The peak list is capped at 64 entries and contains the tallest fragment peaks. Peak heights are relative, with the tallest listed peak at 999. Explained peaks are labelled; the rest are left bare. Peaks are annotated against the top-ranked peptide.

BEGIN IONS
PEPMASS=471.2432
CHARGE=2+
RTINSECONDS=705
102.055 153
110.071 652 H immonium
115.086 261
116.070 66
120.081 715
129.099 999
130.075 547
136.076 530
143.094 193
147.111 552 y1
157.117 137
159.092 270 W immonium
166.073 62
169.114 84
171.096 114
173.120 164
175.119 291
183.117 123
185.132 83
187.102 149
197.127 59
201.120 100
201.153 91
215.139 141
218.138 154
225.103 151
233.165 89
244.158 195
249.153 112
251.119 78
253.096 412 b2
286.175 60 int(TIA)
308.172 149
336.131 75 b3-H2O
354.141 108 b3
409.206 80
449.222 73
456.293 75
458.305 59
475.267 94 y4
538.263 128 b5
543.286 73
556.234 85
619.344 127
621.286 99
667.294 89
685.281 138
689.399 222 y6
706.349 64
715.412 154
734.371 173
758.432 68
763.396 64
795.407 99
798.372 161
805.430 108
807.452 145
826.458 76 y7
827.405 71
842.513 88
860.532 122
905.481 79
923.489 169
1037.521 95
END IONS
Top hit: DHTIAWAK 99%
Chemical formula: C43H64N12O12 | Bonds covered: 6 of 7 | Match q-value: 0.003 | Measured neutral mass: 940.472 Da | Residues whose order the peaks leave open: W6-A7

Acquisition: The peptides result from digestion with trypsin.